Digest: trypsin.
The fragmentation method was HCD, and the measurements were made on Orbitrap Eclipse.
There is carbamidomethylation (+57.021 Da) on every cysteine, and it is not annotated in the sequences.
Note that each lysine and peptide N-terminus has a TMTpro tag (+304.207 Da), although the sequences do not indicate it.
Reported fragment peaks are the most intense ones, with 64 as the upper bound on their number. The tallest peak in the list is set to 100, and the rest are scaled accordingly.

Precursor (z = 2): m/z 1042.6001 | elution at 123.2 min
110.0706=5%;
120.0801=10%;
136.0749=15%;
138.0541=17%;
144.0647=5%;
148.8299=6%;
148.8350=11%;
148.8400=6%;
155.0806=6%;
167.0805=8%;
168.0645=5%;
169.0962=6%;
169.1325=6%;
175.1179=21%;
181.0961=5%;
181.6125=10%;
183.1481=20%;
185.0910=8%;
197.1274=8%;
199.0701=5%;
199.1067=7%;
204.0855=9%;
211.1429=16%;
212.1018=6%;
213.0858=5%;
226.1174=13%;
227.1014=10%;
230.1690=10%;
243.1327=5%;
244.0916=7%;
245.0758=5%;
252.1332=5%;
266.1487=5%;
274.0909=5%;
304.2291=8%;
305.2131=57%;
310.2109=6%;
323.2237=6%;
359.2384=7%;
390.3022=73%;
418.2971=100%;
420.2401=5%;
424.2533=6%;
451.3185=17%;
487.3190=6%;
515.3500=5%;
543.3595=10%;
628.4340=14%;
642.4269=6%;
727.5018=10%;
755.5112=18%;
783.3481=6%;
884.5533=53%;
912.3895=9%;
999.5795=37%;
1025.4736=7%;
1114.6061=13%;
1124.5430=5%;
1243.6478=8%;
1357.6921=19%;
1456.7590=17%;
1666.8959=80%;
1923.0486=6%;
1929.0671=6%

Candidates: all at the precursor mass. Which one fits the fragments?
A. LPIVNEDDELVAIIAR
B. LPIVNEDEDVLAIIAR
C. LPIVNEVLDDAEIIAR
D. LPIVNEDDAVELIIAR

A
Matching b and y ions: 16 for A, 14 for B, 11 for C and 13 for D.

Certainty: firm, 99%
What each peak is: {"175.1179": "y1", "183.1481": "internal PI-28", "211.1429": "internal PI", "243.1327": "internal EL", "244.0916": "internal NE", "245.0758": "internal ED", "305.2131": "intact tag", "310.2109": "internal PIV", "359.2384": "y3", "390.3022": "a1", "418.2971": "b1", "424.2533": "internal PIVN", "515.3500": "b2", "543.3595": "y5", "628.4340": "b3", "642.4269": "y6", "727.5018": "b4", "755.5112": "y7", "884.5533": "y8", "999.5795": "y9", "1114.6061": "y10", "1243.6478": "y11", "1357.6921": "y12", "1456.7590": "y13", "1666.8959": "y15"}